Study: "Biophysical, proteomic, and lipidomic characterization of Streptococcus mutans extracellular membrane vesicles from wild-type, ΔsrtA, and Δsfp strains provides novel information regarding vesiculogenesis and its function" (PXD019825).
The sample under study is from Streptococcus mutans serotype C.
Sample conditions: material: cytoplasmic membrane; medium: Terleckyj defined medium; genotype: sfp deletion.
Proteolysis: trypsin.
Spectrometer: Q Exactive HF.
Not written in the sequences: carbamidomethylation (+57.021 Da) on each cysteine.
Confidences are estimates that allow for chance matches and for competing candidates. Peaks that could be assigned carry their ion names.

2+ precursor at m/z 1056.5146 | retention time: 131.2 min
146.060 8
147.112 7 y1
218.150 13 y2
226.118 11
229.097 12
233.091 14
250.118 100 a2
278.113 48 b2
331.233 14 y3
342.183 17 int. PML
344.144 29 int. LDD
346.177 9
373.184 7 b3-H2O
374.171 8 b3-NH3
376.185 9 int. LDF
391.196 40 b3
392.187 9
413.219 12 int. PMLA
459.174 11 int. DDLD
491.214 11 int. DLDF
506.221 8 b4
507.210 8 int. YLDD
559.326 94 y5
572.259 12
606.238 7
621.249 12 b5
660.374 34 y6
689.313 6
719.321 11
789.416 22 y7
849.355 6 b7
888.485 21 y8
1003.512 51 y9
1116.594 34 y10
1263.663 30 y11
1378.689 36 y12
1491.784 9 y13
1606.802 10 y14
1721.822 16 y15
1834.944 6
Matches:
* NYLDDLDFIDVETPMLAK (prob. 99%)
Mods: none | Error: +0.6 ppm | Intensity explained: 87% | Backbone bonds with an ion: 15 of 17 | From protein: Aspartate--tRNA ligase 2 (aspS2, Q8DRV9) | Position in protein: 153-170 | Protein's organism: Streptococcus mutans | Measured neutral mass: 2111.015 Da | Residues the ladder does not order: N1-Y2, P14-M15